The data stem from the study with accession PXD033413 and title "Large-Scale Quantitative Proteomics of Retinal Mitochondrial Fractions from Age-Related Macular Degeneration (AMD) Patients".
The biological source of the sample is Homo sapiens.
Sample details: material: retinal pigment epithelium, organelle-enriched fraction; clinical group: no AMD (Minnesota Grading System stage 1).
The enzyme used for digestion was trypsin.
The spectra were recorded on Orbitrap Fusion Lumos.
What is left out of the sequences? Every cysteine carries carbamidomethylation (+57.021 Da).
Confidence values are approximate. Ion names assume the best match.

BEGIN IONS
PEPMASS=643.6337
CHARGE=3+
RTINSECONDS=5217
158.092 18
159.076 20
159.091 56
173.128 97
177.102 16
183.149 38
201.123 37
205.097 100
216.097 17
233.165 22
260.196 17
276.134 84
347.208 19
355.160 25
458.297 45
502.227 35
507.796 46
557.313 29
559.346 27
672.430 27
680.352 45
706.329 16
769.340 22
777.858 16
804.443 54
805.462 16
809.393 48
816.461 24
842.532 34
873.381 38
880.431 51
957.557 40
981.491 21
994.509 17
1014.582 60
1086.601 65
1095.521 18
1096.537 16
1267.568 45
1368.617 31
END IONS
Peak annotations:
260.196: y2
680.352: y5
809.393: y6
880.431: y7
1095.521: y9
1267.568: y11
1368.617: y12
777.858: y13(2+)
205.097: b2
276.134: b3
769.340: y13-NH3(2+)
177.102: a2
159.091: imm(W)
Suggested sequence: FGAVWTGDNTAEWD(-h2o)HLK
Confidence: 85%
Other contenders: none in contention
Elemental formula: C89H121N23O26
Error: -3.1 ppm
Share of listed intensity explained: 38%
Protein: Neutral alpha-glucosidase AB (GANAB, Q14697)
Protein's organism: Homo sapiens
Stretches of unproven order: F1-G2, G7-D8, N9-T10, W13-H15, L16-K17